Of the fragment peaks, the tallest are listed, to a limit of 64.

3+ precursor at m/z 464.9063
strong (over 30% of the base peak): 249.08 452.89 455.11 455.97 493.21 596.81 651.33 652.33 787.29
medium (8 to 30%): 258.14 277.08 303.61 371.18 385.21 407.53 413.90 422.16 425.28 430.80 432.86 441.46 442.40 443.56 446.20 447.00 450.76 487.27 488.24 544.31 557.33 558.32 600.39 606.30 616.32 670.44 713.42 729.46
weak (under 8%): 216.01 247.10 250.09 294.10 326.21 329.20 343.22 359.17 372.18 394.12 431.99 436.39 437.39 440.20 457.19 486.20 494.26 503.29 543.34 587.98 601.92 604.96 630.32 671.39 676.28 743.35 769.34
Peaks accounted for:
y2-NH3: 277.08
y2: 294.10
y5^2: 303.61
b7-H2O^2: 385.21
b7^2: 394.12
y3: 422.16
y7^2: 425.28
b8^2: 450.76
b9^2: 486.20
y4: 493.21
y4 isotope: 494.26
b5: 544.31
y10^2: 596.81
y5: 606.30
b7-H2O: 769.34
b7: 787.29
Potential peptides:
1) VTTLEDQLAQM[+15.9949]K, probability 99%
PTMs: oxidation on M11; Backbone bonds with an ion: 6 of 11; Measured neutral mass: 1391.697 Da; Order not shown by the fragments: V1-T2, T3-E5, D6-Q7, M11-K12

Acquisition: Peptides were generated by digestion with trypsin. Peptides were fragmented with CID and the spectra were recorded on LTQ Orbitrap Velos. Expect fragment mass errors of up to 0.5 m/z.